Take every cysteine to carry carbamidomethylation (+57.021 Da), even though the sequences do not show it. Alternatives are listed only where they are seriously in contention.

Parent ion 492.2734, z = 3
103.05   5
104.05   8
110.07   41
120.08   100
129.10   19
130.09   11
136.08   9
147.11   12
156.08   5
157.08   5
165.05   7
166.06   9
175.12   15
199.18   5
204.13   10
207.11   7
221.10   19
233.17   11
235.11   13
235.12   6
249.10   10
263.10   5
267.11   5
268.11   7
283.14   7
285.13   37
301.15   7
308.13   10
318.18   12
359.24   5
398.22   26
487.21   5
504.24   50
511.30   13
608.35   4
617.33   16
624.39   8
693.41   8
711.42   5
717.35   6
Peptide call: FHLLISFLGENGK (confident, 99%)
Mods: none | Molecular formula: C70H107N17O18 | Monoisotopic mass: 1473.7980 Da | Error: +0.3 ppm | Backbone bonds with an ion: 10 of 12 | Order not fixed by the main ion series: F1-H2, G9-E10
Peak identities: 147.11 = y_1 +K | 204.13 = y_2 +G | 318.18 = y_3 +N | 504.24 = y_5 +GE | 617.33 = y_6 +L | 285.13 = b_2 +FH | 398.22 = b_3 +L | 511.30 = b_4 +L | 624.39 = b_5 +I | 711.42 = b_6 +S | 129.10 = y_1-H2O | 130.09 = y_1-NH3 | 301.15 = y_3-NH3 | 487.21 = y_5-NH3 | 693.41 = b_6-H2O | 207.11 = int(SF-CO) | 235.11 = int(SF) | 110.07 = Imm-H | 120.08 = Imm-F

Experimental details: Proteins were cut into peptides with trypsin. The instrument used was Q Exactive.